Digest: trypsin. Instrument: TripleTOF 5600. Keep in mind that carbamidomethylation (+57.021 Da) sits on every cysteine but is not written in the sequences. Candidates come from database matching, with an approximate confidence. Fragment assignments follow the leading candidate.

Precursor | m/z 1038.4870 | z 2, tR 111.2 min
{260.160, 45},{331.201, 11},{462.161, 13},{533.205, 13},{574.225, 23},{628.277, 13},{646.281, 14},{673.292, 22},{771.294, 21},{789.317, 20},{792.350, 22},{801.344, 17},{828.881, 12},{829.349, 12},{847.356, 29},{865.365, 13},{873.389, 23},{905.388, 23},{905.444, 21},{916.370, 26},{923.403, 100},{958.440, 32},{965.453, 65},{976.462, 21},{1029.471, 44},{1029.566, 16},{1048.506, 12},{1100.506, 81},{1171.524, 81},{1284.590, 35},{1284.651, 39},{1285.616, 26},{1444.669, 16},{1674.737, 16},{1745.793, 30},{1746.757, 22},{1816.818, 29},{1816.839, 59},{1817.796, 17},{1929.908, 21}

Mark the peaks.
{"260.160": "y2", "331.201": "y3", "792.350": "y7", "905.444": "y8", "976.462": "y9", "574.225": "b5", "673.292": "b6", "801.344": "b8", "916.370": "b9", "1029.471": "b10", "1100.506": "b11", "1171.524": "b12", "1444.669": "b14", "1674.737": "b16", "1745.793": "b17", "873.389": "b17²⁺", "1816.818": "b18", "1929.908": "b19", "965.453": "b19²⁺", "828.881": "b16-H2O²⁺", "462.161": "int(CTEA)"}

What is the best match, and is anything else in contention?
DTHGYVGADLAALCTEAALQ 0.99

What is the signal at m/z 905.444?
m/z 905.444 = y8; the last 8 residues (LCTEAALQ), charge 1+.